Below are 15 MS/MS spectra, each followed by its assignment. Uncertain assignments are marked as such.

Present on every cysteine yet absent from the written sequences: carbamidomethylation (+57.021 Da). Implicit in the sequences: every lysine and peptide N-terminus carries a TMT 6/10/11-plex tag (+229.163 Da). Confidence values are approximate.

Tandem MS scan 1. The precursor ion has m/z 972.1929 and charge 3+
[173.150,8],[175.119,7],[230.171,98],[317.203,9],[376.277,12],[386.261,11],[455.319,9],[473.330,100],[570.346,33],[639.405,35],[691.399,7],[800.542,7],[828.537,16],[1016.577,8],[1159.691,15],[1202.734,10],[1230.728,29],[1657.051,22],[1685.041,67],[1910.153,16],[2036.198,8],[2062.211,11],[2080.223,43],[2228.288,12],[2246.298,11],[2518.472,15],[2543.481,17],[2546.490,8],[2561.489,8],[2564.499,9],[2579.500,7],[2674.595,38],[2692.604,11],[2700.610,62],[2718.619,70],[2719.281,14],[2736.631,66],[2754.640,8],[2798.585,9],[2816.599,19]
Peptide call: SGPKPFSAPKPQTS(ph)PS(ph)PK, fairly confident; SGPKPFSAPKPQT(ph)SPS(ph)PK, doubtful
Same sequence; the site is what is uncertain.
Marked peaks (top candidate): whole tag at 230.171 | b1 at 317.203 | y1 at 376.277 | y2-H2O at 455.319 | y2 at 473.330 | y4-H3PO4 at 639.405 | a4 at 800.542 | b4 at 828.537 | b7 at 1159.691 | a8 at 1202.734 | b8 at 1230.728 | a10 at 1657.051 | b10 at 1685.041 | b12 at 1910.153 | b14-H3PO4 at 2080.223

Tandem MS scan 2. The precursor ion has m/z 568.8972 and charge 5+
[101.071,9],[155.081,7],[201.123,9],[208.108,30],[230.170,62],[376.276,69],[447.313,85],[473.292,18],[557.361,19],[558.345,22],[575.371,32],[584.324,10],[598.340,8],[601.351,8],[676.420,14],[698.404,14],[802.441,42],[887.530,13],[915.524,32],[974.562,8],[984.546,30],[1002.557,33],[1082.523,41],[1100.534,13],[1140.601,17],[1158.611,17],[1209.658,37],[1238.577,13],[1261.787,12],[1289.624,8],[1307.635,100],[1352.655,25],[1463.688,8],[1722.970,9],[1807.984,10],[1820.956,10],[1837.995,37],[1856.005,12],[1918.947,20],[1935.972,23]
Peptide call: RYPSS(ph)ISSS(ph)PQKDLTQAK, tentative; RYPS(ph)SISSS(ph)PQKDLTQAK, doubtful; RYPSS(ph)ISS(ph)SPQKDLTQAK, doubtful
Same sequence; the site is what is uncertain.
Marked peaks (top candidate): imm(Q) at 101.071 | int. IS at 201.123 | whole tag at 230.170 | y1 at 376.276 | y2 at 447.313 | int. KD at 473.292 | y3-H2O at 557.361 | y3-NH3 at 558.345 | y3 at 575.371 | int. QKD at 601.351 | y4 at 676.420 | int. PQKD at 698.404 | b5-H3PO4 at 802.441 | b6-H3PO4 at 915.524 | b7-H3PO4 at 1002.557 | b7-H2O at 1082.523 | b7 at 1100.534 | y7 at 1261.787

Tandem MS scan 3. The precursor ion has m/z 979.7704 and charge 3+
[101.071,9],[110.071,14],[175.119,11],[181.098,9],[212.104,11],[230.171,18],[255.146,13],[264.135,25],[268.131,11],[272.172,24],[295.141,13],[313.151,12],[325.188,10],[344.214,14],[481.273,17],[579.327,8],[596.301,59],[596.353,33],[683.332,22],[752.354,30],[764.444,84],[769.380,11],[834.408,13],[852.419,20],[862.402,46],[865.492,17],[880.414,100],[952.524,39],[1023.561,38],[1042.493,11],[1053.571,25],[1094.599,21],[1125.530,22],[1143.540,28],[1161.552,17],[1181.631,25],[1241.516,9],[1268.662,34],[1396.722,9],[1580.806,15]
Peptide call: NHDSS(ph)QPTT(ph)PSQSSAASTPAPNLPR, leaning; NHDSS(ph)QPT(ph)TPSQSSAASTPAPNLPR, doubtful
Same sequence; the site is what is uncertain.
Marked peaks (top candidate): imm(Q) at 101.071 | imm(H) at 110.071 | y1 at 175.119 | int. PN at 212.104 | whole tag at 230.171 | y2-NH3 at 255.146 | y2 at 272.172 | int. PSQ-H2O at 295.141 | int. PSQ at 313.151 | int. PNL at 325.188 | b1 at 344.214 | b2 at 481.273 | y5-NH3 at 579.327 | b3 at 596.301 | y5 at 596.353 | b4 at 683.332 | b5-H3PO4 at 752.354 | y7 at 764.444 | y8 at 865.492 | b6-H3PO4 at 880.414 | y9 at 952.524 | y10 at 1023.561 | y11 at 1094.599 | y12 at 1181.631 | y13 at 1268.662 | y14 at 1396.722 | y16 at 1580.806

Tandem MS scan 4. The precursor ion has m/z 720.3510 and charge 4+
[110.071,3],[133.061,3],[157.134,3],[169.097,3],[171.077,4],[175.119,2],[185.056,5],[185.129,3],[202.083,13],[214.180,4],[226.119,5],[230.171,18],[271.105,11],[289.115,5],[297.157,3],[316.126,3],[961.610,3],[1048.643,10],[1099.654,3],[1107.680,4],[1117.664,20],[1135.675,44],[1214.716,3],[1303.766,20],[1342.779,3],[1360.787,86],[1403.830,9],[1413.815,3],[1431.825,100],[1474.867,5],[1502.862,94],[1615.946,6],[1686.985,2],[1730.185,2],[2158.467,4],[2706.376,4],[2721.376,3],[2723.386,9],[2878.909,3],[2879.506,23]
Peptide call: KSVSTSSPAGAAIASTSGASNNSSS(ph)N, tentative; KSVSTSSPAGAAIASTSGASNNSS(ph)SN, doubtful; KSVSTSSPAGAAIAS(ph)TSGASNNSSSN, doubtful; KSVSTSSPAGAAIASTSGAS(ph)NNSSSN, doubtful
Same sequence; the site is what is uncertain.
Marked peaks (top candidate): y1 at 133.061 | int. AI-CO at 157.134 | int. PA at 169.097 | int. AI at 185.129 | y2-H3PO4 at 202.083 | int. PAG at 226.119 | whole tag at 230.171 | y3-H3PO4 at 289.115 | int. PAGA at 297.157 | int. SNN at 316.126 | b5 at 961.610 | b6 at 1048.643 | a7 at 1107.680 | b7-H2O at 1117.664 | b7 at 1135.675 | b8-H2O at 1214.716 | b9 at 1303.766 | b10-H2O at 1342.779 | b10 at 1360.787 | a11 at 1403.830 | b11-H2O at 1413.815 | b11 at 1431.825 | a12 at 1474.867 | b12 at 1502.862 | b13 at 1615.946 | b14 at 1686.985

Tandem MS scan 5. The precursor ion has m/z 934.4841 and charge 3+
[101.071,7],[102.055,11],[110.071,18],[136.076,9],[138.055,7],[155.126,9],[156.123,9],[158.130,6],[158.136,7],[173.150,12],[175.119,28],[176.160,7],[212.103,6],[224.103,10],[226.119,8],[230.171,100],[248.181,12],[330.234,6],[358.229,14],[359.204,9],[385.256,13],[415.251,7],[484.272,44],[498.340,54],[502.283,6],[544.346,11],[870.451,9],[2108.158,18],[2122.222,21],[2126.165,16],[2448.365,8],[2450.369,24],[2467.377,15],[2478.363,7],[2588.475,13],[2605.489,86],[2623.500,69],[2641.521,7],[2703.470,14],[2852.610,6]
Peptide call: QGS(ph)PGS(ph)VSKQKPCDLPLR, tentative; QGS(ph)PGSVS(ph)KQKPCDLPLR, tentative
Same sequence; the site is what is uncertain.
Marked peaks (top candidate): imm(Q) at 101.071 | y1 at 175.119 | whole tag at 230.171 | a1 at 330.234 | b1 at 358.229 | y3 at 385.256 | b2 at 415.251 | b3-H3PO4 at 484.272 | y4 at 498.340 | y7 at 870.451 | y15-H3PO4 at 2122.222

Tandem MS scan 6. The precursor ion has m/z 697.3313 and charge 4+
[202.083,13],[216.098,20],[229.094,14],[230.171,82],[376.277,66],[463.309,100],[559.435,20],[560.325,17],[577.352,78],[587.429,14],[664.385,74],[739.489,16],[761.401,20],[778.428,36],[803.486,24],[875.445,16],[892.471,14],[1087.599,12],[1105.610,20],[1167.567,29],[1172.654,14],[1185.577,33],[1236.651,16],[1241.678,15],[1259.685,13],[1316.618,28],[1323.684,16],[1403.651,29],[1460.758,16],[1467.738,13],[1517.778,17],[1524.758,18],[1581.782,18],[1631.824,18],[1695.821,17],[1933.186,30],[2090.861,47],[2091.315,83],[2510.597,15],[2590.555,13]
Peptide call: KM(ox)S(ph)GGSTMSSGGGNTNNSNSK, tentative; KM(ox)SGGS(ph)TMSSGGGNTNNSNSK, doubtful; KM(ox)SGGST(ph)MSSGGGNTNNSNSK, doubtful
Same sequence; the site is what is uncertain.
Marked peaks (top candidate): int. NS at 202.083 | int. NT at 216.098 | int. NN at 229.094 | whole tag at 230.171 | y1 at 376.277 | y2 at 463.309 | a1 at 559.435 | y3-NH3 at 560.325 | y3 at 577.352 | b1 at 587.429 | y4 at 664.385 | y5-NH3 at 761.401 | y5 at 778.428 | b3-H3PO4 at 803.486 | y6-NH3 at 875.445 | y6 at 892.471 | b7-H3PO4 at 1105.610 | b7-H2O at 1185.577 | b8-H3PO4 at 1236.651 | b8-H2O at 1316.618 | b9-H3PO4 at 1323.684 | b9-H2O at 1403.651 | b11-H3PO4 at 1467.738 | b12-H3PO4 at 1524.758 | b13-H3PO4 at 1581.782 | b14-H3PO4 at 1695.821

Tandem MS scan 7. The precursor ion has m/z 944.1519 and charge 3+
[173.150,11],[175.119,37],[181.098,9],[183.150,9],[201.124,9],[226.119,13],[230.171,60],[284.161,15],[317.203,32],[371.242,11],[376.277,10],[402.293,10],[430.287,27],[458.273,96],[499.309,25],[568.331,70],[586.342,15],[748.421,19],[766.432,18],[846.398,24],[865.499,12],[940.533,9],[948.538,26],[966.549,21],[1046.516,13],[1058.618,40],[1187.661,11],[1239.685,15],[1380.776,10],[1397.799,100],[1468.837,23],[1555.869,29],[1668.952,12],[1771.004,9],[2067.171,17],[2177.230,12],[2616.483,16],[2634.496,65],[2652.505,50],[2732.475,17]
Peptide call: SLS(ph)SPT(ph)VTLSAPLEGAKDSPVR, doubtful; SLSS(ph)PT(ph)VTLSAPLEGAKDSPVR, doubtful; SLSS(ph)PTVT(ph)LSAPLEGAKDSPVR, doubtful; SLS(ph)SPTVT(ph)LSAPLEGAKDSPVR, doubtful
Same sequence; the site is what is uncertain.
Marked peaks (top candidate): y1 at 175.119 | int. VT at 201.124 | whole tag at 230.171 | int. SPV at 284.161 | b1 at 317.203 | y3 at 371.242 | a2 at 402.293 | b2 at 430.287 | y4 at 458.273 | b3-H3PO4 at 499.309 | b4-H3PO4 at 586.342 | y8 at 1058.618 | y9 at 1187.661 | y11-NH3 at 1380.776 | y11 at 1397.799 | y12 at 1468.837 | y13 at 1555.869 | y14 at 1668.952

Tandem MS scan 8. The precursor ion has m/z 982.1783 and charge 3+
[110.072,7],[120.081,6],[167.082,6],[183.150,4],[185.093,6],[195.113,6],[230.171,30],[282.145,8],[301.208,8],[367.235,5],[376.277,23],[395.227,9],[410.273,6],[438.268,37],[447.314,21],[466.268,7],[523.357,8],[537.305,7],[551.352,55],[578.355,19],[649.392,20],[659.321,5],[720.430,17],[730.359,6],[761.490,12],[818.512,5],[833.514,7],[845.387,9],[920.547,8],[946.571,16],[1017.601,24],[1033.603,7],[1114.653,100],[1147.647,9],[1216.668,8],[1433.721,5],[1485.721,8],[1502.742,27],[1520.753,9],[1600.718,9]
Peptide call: AHLPLGQSNS(ph)CGSVLPPSLAAMAK, fairly confident; AHLPLGQSNSCGS(ph)VLPPSLAAMAK, doubtful
Same sequence; the site is what is uncertain.
Marked peaks (top candidate): imm(H) at 110.072 | int. PS-H2O at 167.082 | int. PS at 185.093 | int. PP at 195.113 | whole tag at 230.171 | int. PPS at 282.145 | b1 at 301.208 | y1 at 376.277 | int. LPPS at 395.227 | a2 at 410.273 | b2 at 438.268 | y2 at 447.314 | int. PPSLA at 466.268 | a3 at 523.357 | int. PPSLAA at 537.305 | b3 at 551.352 | y3 at 578.355 | y4 at 649.392 | y5 at 720.430 | b5 at 761.490 | b6 at 818.512 | y6 at 833.514 | y7 at 920.547 | b7 at 946.571 | y8 at 1017.601 | b8 at 1033.603 | y9 at 1114.653 | b9 at 1147.647 | b10-H3PO4 at 1216.668 | b12-H3PO4 at 1433.721 | b13-H3PO4 at 1520.753 | b13-H2O at 1600.718

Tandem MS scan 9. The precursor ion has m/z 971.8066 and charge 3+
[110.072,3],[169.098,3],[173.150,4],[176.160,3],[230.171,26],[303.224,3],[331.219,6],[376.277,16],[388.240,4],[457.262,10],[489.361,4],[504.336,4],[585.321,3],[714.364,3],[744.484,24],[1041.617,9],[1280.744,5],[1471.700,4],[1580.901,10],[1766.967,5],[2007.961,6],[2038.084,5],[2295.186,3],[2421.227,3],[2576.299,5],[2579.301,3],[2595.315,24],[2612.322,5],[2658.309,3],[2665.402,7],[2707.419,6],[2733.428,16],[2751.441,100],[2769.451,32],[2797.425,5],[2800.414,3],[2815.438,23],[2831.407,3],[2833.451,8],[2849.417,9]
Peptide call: TGS(ph)QEGTSM(ox)EGSRPAAPAEPGTLK, fairly confident
Marked peaks: whole tag at 230.171 | a1 at 303.224 | b1 at 331.219 | y1 at 376.277 | b2 at 388.240 | b3-H3PO4 at 457.262 | y2 at 489.361 | b4-H3PO4 at 585.321 | b5-H3PO4 at 714.364 | y5 at 744.484 | y8 at 1041.617 | y11 at 1280.744 | y14 at 1580.901 | y19-CH4SO at 2038.084 | y21-CH4SO at 2295.186

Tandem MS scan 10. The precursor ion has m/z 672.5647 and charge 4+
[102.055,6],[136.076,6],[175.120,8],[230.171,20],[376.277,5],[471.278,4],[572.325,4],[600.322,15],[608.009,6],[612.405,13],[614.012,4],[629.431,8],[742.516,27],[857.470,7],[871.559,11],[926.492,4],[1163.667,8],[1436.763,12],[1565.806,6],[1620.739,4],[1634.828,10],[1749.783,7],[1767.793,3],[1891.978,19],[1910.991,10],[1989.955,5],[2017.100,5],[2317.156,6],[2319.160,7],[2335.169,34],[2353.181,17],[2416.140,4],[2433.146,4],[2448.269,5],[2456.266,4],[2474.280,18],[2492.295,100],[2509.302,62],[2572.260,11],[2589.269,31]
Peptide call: T(ph)ASETRS(ph)EGSEYEEIPKR, leaning; TAS(ph)ETRS(ph)EGSEYEEIPKR, doubtful
Same sequence; the site is what is uncertain.
Marked peaks (top candidate): imm(E) at 102.055 | imm(Y) at 136.076 | y1 at 175.120 | whole tag at 230.171 | b3-H3PO4 at 471.278 | b4-H3PO4 at 600.322 | y3-NH3 at 612.405 | y3 at 629.431 | y4 at 742.516 | b6-H3PO4 at 857.470 | y5 at 871.559 | y7 at 1163.667 | y10 at 1436.763 | y11 at 1565.806 | y12-H3PO4 at 1634.828 | y14-H3PO4 at 1891.978 | y14 at 1989.955

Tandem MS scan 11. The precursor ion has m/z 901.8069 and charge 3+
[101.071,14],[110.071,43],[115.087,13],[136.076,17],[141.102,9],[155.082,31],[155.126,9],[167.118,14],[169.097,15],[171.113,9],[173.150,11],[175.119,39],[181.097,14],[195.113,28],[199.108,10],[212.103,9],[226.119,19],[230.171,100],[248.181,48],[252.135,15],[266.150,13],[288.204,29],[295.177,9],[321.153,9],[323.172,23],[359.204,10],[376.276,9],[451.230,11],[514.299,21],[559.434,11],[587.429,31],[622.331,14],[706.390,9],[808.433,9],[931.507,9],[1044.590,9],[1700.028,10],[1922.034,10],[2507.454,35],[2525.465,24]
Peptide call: KPGPPLSPEIRS(ph)PAGS(ph)PELR, leaning; KPGPPLS(ph)PEIRSPAGS(ph)PELR, doubtful
Same sequence; the site is what is uncertain.
Marked peaks (top candidate): y1 at 175.119 | whole tag at 230.171 | y2 at 288.204 | y4 at 514.299 | a1 at 559.434 | b1 at 587.429 | y8-H3PO4 at 808.433 | b12-H3PO4 at 1700.028

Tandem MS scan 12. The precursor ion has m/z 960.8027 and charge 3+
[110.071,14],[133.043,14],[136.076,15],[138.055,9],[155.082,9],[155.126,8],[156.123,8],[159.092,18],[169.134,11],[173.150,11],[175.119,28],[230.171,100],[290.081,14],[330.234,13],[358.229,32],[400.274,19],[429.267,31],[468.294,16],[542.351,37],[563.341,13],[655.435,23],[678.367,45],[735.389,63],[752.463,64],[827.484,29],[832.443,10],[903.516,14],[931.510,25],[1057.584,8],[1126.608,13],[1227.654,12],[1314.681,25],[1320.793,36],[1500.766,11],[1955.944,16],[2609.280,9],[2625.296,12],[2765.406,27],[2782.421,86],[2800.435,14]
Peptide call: QALLGDS(ph)GSQNWSTGTTDKYGR, tentative; QALLGDSGS(ph)QNWSTGTTDKYGR, tentative
Same sequence; the site is what is uncertain.
Marked peaks (top candidate): imm(Y) at 136.076 | imm(W) at 159.092 | y1 at 175.119 | whole tag at 230.171 | a1 at 330.234 | b1 at 358.229 | b2 at 429.267 | b3 at 542.351 | b4 at 655.435 | y4 at 752.463 | b6 at 827.484 | y8 at 1126.608 | y9 at 1227.654 | y10 at 1314.681 | y11 at 1500.766 | y16-H3PO4 at 1955.944

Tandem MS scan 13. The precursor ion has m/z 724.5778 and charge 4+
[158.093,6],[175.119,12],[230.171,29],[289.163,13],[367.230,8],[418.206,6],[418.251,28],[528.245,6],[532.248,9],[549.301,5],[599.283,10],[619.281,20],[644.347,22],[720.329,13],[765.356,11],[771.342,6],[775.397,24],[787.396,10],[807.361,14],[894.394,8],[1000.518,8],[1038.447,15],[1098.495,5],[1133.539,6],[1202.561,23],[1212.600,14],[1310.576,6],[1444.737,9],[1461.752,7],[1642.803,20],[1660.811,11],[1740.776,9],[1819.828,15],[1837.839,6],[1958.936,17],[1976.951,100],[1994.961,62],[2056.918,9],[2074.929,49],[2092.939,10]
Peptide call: STPESGDS(ph)DKESVGSSSTSNEGGR, tentative; STPES(ph)GDSDKESVGSSSTSNEGGR, tentative
Same sequence; the site is what is uncertain.
Marked peaks (top candidate): y1-NH3 at 158.093 | y1 at 175.119 | whole tag at 230.171 | y3 at 289.163 | y4 at 418.206 | b2 at 418.251 | y5 at 532.248 | y6 at 619.281 | b4 at 644.347 | y7 at 720.329 | b11-H3PO4^2 at 787.396 | y8 at 807.361 | y9 at 894.394 | y11 at 1038.447 | b19-H3PO4^2 at 1133.539 | b10-H3PO4 at 1444.737 | b12-H3PO4 at 1660.811 | b12-H2O at 1740.776

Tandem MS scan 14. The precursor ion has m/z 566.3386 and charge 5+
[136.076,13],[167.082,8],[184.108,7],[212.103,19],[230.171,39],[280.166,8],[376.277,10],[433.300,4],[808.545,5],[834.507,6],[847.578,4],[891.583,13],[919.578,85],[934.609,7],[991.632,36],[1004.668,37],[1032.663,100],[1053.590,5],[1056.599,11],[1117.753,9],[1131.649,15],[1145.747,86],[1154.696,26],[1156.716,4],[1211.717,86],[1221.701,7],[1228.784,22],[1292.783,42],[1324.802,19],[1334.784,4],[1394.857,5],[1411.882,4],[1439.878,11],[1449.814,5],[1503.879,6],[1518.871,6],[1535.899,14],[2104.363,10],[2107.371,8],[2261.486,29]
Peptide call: FKGQILM(ox)PNIGYGSNKK, confident
Marked peaks: imm(Y) at 136.076 | int. PN-CO at 184.108 | int. PN at 212.103 | whole tag at 230.171 | y1 at 376.277 | y3 at 847.578 | a4 at 891.583 | b4 at 919.578 | y4 at 934.609 | y5 at 991.632 | a5 at 1004.668 | b5 at 1032.663 | a6 at 1117.753 | b6 at 1145.747 | y6 at 1154.696 | y7 at 1211.717 | b7-CH4SO at 1228.784 | b7 at 1292.783 | y8 at 1324.802 | b9-CH4SO at 1439.878 | b9 at 1503.879 | y10-NH3 at 1518.871 | y10 at 1535.899

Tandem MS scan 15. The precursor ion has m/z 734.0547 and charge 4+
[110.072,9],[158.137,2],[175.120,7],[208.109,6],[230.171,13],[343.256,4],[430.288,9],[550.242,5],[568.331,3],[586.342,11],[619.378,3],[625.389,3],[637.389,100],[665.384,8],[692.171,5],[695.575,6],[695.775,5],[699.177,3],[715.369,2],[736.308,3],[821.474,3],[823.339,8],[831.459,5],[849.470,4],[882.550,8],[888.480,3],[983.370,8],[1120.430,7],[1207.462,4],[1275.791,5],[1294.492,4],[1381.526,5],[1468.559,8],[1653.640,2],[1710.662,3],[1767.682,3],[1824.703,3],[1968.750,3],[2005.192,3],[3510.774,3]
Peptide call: LSSS(ph)PPSGSGGGGGASSSSHCSGESQCR, leaning; LSS(ph)SPPSGSGGGGGASSSSHCSGESQCR, doubtful; LSSSPPS(ph)GSGGGGGASSSSHCSGESQCR, doubtful
Same sequence; the site is what is uncertain.
Marked peaks (top candidate): imm(H) at 110.072 | y1 at 175.120 | whole tag at 230.171 | b1 at 343.256 | b2 at 430.288 | y4 at 550.242 | b4-H3PO4 at 586.342 | y6 at 736.308 | y7 at 823.339 | y8 at 983.370 | y9 at 1120.430 | y10 at 1207.462 | y11 at 1294.492 | y12 at 1381.526 | y13 at 1468.559 | y16 at 1653.640 | y17 at 1710.662 | y18 at 1767.682 | y19 at 1824.703 | y21 at 1968.750

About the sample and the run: Taxonomy: Homo sapiens. Digestion: trypsin. Note that the instrument was Q Exactive HF-X. Peaks come from MaxQuant's processed lists, in which most multiply charged fragments are given as 1+.